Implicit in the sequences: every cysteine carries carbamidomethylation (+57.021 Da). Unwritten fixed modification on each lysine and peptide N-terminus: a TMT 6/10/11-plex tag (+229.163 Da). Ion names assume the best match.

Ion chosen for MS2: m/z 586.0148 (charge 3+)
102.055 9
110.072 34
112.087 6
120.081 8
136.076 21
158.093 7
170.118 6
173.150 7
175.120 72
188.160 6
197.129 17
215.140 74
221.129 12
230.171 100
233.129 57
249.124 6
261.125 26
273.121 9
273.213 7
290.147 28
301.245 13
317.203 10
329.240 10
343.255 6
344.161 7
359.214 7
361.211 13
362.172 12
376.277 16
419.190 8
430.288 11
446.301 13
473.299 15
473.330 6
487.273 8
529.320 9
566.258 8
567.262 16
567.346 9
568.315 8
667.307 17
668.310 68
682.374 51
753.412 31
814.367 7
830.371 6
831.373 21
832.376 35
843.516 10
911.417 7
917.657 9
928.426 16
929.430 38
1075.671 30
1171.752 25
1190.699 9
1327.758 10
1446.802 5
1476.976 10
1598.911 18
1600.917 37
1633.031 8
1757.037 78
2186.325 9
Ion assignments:
mz,ion
175.120,y1
317.203,b1
430.288,b2
567.346,b3
682.374,b4
753.412,b5
158.093,y1-NH3
529.320,y7-NH3++
110.072,H immonium
112.087,R-NH3 immonium
230.171,intact tag
Rank 1: SLHDALCVVKR
Probability correct: 0.99
PTMs: only the fixed ones
Monoisotopic mass: 1755.0231 Da
Intensity explained: 27%
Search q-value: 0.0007
From protein: T-complex protein 1 subunit alpha (TCP1, P17987)
Taxon: Homo sapiens
Neutral mass: 1755.023 Da
Stretches of unproven order: L6-K10

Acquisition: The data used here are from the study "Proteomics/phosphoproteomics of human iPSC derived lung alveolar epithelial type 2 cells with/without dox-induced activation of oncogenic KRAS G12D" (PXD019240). Material from Homo sapiens was analysed. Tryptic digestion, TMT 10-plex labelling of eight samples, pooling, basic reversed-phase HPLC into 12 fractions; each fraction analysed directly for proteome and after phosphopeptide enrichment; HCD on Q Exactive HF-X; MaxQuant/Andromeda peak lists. Sample details: strain: iPSC line with NKX2-1 GFP and SFTPC tdTomato reporters; material: iPSC-derived alveolar epithelial type 2 cells; genotype: doxycycline-inducible KRAS G12D in AAVS1; extract: whole proteome; tmt mix: doxycycline vs vehicle. The digesting enzyme was trypsin. Measurements were performed with Q Exactive HF-X as the instrument. Where isotope peaks gave a fragment's charge, it was converted to its singly charged m/z.